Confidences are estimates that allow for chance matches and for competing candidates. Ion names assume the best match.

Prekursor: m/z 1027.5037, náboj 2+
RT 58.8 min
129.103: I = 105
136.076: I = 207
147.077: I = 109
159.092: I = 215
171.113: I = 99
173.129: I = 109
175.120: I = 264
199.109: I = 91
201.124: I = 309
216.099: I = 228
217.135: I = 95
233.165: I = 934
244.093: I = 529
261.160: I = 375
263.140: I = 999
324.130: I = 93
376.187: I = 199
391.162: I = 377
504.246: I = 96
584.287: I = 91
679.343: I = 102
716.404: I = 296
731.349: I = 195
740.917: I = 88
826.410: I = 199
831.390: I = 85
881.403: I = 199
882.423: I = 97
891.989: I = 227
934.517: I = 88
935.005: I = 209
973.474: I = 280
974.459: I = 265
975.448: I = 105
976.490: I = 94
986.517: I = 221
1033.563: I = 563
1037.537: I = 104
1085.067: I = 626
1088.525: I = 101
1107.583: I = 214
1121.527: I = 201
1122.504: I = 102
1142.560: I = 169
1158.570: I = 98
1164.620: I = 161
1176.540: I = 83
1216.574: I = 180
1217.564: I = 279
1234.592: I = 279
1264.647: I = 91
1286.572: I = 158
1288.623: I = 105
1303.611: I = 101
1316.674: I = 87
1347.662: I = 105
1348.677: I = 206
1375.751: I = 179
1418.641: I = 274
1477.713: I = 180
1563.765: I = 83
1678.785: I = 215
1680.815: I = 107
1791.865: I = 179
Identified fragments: y2+ +FP at 263.140 | b2+ +LF at 261.160 | b3+ +D at 376.187 | b4+ +Q at 504.246 | b10+ at 1234.592 | b11+ +L at 1347.662 | b13+ +ES at 1563.765 | b14+ +D at 1678.785 | b15+ +L at 1791.865 | b10-H2O+ at 1216.574 | b10-NH3+ at 1217.564 | b14-NH3++ at 831.390 | a2+ at 233.165 | internal GEH at 324.130 | internal FDQ at 391.162
Suggested sequence: LFDQFFGEHLLESDLFP
Match probability: 0.99
Mods: none
Calculated monoisotopic mass: 2052.9833 Da
Error: +4.6 ppm
Intensity explained: 33%
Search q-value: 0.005
Protein's organism: Homo sapiens
Peptide ends: one end was not made by the enzyme

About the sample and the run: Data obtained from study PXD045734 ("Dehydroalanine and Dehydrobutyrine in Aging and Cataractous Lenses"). The sample derives from Homo sapiens. Sample conditions: material: lens fiber cells; extract: urea-insoluble fraction; lens region: inner nucleus. Enzyme used for proteolysis: trypsin. The measurements used Q Exactive as the mass spectrometer and HCD for fragmentation.